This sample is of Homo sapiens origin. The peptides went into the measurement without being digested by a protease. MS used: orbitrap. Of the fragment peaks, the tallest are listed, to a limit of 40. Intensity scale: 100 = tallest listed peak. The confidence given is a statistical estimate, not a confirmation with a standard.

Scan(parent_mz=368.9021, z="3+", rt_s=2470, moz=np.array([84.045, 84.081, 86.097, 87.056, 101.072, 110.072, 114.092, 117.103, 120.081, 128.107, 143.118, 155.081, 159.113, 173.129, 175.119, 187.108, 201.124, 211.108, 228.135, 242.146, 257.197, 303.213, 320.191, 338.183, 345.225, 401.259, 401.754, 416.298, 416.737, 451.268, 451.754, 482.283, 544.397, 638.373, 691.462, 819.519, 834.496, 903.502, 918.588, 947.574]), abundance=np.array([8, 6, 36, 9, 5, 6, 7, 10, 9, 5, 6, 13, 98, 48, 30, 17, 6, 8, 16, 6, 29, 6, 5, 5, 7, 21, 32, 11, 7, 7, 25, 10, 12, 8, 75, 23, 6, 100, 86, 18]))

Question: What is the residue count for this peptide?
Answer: The peptide is 9 residues long.

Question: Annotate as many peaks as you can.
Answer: immonium Q-NH3 84.045, immonium K-NH3 84.081, immonium L/I 86.097, immonium Q 101.072, immonium F 120.081, a2 159.113, y1 175.119, b2 187.108, VQ internal 228.135, y2 303.213, y6-NH3++ 401.754, y3 416.298, y4 544.397, y5 691.462, y6 819.519, y7 918.588

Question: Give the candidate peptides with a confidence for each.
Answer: SVVQFKIKR
Reliability: 99%

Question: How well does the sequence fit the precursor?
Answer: We calculate m/z 368.9011, so the error is +2.7 ppm.